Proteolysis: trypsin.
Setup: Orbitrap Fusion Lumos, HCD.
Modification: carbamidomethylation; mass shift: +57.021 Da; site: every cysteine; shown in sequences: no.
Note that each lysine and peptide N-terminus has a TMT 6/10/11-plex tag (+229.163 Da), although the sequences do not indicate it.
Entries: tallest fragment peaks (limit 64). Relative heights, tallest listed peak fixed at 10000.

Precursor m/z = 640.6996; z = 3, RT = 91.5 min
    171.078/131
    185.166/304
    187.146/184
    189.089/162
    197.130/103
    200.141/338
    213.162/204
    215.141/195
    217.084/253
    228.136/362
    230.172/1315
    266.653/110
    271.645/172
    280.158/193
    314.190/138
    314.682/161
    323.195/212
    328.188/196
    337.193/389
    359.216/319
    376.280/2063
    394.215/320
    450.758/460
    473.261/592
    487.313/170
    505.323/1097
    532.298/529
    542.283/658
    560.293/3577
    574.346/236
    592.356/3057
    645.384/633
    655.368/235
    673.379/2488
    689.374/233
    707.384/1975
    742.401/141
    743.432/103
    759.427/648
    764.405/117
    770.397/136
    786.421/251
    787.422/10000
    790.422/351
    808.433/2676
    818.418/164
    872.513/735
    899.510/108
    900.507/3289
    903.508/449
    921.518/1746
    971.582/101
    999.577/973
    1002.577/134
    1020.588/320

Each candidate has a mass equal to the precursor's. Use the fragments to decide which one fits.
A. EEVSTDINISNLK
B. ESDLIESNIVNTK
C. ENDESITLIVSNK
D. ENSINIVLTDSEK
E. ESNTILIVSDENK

Answer D: ENSINIVLTDSEK. Per candidate, the matched b and y ions number 2 for A, 2 for B, 3 for C, 14 for D and 3 for E.

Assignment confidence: near certain
Assigned peaks: 787.422 -> b_5+, 560.293 -> b_3+, 900.507 -> b_6+, 592.356 -> y_3+, 808.433 -> y_5+, 673.379 -> b_4+, 376.280 -> y_1+, 707.384 -> y_4+, 921.518 -> y_6+, 230.172 -> intact tag, 505.323 -> y_2+, 999.577 -> b_7+, 872.513 -> a_6+, 542.283 -> b_3-H2O+, 759.427 -> a_5+, 645.384 -> a_4+, 473.261 -> b_2+, 532.298 -> a_3+, 903.508 -> y_6-H2O+, 228.136 -> internal IN, 790.422 -> y_5-H2O+, 200.141 -> internal IN-CO, 1020.588 -> y_7+, 359.216 -> b_1+, 185.166 -> internal IV-CO, 217.084 -> internal TD, 574.346 -> y_3-H2O+, 655.368 -> b_4-H2O+, 689.374 -> y_4-H2O+, 213.162 -> internal IV, 215.141 -> internal LT, 187.146 -> internal LT-CO, 487.313 -> y_2-H2O+, 189.089 -> internal TD-CO, 770.397 -> b_5-NH3+, 1002.577 -> y_7-H2O+, 197.130 -> internal LT-H2O, 971.582 -> a_7+